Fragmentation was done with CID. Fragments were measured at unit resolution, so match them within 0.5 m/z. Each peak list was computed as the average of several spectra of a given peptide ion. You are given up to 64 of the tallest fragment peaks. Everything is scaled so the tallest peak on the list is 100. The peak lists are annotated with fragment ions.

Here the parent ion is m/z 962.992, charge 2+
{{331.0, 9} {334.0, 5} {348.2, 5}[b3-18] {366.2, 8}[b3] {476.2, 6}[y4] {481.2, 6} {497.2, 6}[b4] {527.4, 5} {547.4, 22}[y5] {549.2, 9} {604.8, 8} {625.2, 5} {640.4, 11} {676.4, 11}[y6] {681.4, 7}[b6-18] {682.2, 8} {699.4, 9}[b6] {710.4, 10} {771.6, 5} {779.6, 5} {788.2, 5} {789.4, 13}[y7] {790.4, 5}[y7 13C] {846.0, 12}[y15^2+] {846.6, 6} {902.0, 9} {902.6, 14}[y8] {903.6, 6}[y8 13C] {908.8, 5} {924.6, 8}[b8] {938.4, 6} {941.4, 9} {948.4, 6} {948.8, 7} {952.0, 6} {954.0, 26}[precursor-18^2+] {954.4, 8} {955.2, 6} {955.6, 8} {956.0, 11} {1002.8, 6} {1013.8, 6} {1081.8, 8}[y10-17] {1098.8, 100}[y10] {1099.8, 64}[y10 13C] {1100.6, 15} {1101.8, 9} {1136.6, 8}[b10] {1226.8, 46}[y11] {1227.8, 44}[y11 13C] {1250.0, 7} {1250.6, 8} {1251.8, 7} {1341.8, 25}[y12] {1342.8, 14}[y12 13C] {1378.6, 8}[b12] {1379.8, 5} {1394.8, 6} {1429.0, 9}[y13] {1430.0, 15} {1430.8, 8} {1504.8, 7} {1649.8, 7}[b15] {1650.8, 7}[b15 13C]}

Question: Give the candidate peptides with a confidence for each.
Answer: SFMMSDKPVLLEASLEK
Est. probability: 99%

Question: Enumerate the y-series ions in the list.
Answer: y4, y5, y6, y7, y8, y10, y11, y12, y13 and y15.

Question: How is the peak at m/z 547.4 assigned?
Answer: The annotation at m/z 547.4 is y5, which stands for the last 5 residues (ASLEK), charge 1+.